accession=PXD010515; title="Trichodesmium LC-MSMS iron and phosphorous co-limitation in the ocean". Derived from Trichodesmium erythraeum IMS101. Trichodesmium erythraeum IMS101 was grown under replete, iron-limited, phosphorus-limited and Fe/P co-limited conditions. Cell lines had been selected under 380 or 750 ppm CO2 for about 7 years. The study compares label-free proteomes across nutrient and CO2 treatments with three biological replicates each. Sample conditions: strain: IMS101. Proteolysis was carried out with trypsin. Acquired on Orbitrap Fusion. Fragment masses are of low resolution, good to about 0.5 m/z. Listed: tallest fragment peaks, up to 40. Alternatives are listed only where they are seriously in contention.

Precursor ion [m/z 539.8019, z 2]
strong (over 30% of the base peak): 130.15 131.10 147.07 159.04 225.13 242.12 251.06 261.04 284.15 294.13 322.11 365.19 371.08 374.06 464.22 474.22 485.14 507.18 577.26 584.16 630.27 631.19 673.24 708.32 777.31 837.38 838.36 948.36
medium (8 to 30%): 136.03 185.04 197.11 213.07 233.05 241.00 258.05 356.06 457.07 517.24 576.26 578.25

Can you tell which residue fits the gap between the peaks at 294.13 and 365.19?
Difference 71.06, in line with alanine (A) (residue mass 71.04).

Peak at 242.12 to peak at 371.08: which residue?
The peaks are 128.96 apart, matching glutamate (E) with residue mass 129.04.

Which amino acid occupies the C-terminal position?
Residue: lysine (K).

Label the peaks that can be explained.
y1 +K at 147.07, y2 +F at 294.13, y3 +A at 365.19, y4 +V at 464.22, y4++ at 233.05, y5 +I at 577.26, y6 +M at 708.32, y7 +E at 837.38, b2 +LQ at 242.12, b3 +E at 371.08, y7 isotope at 838.36

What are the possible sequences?
LQEMIVAFK 0.99

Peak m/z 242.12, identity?
m/z 242.12: b2, the first 2 residues (LQ), charge 1+.

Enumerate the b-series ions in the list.
b2 and b3.